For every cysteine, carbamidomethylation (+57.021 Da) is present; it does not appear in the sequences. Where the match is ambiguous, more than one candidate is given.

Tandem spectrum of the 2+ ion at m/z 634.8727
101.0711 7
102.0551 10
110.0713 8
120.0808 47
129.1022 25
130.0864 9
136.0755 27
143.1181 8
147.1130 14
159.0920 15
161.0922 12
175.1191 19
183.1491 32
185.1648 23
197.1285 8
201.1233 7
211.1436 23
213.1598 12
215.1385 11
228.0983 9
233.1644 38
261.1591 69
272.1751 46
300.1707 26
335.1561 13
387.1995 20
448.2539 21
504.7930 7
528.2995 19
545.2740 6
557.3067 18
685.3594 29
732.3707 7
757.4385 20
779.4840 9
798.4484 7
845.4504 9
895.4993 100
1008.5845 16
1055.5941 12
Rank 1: LFLPIQAVPDR
Assignment confidence: confident, 99%
Formula: C60H97N15O15
Calculated mass: 1267.7289 Da
Bond coverage: 7 of 10
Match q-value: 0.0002
Fragment ions: 101.0711 = immonium Q, 120.0808 = immonium F, 175.1191 = y1+, 183.1491 = internal LP-CO, 197.1285 = internal VP, 211.1436 = internal LP, 233.1644 = a2+, 261.1591 = b2+, 387.1995 = y3+, 448.2539 = y8++, 504.7930 = y9++, 557.3067 = y5+, 685.3594 = y6+, 798.4484 = y7+, 895.4993 = y8+, 1008.5845 = y9+

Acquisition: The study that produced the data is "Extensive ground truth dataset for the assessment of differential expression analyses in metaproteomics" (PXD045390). Peptides were produced with trypsin as the protease. The instrument was Orbitrap Exploris 480, and the fragmentation method was HCD.